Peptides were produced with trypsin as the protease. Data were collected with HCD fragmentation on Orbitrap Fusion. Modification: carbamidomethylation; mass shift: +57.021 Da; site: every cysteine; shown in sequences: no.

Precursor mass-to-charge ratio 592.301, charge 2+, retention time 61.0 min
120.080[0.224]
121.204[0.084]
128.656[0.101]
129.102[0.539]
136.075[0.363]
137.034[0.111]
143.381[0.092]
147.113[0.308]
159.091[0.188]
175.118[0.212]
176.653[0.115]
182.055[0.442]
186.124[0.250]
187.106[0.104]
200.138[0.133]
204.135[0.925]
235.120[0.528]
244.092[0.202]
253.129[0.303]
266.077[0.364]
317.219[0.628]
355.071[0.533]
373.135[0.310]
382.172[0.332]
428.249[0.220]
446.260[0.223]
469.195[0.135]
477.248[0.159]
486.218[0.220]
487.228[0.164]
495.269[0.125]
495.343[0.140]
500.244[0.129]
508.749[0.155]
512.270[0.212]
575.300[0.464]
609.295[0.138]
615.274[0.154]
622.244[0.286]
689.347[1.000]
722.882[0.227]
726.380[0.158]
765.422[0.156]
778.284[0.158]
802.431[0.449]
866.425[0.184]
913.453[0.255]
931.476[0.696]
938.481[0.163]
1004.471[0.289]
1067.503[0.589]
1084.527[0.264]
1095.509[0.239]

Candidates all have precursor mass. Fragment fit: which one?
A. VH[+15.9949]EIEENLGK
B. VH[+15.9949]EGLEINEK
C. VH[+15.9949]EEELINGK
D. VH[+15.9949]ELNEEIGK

D, peptide VH[+15.9949]ELNEEIGK. b and y ions with a match: 9 for A, 6 for B, 8 for C and 12 for D.

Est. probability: 90%
Fragment assignments: 147.113: y1, 204.135: y2, 317.219: y3, 446.260: y4, 575.300: y5, 689.347: y6, 802.431: y7, 931.476: y8, 1084.527: y9, 253.129: b2, 382.172: b3, 609.295: b5, 129.102: y1-18, 186.124: y2-18, 187.106: y2-17, 428.249: y4-18, 913.453: y8-18, 1067.503: y9-17, 235.120: b2-18, 477.248: b4-18, 244.092: int. NE, 373.135: int. NEE, 486.218: int. ELNE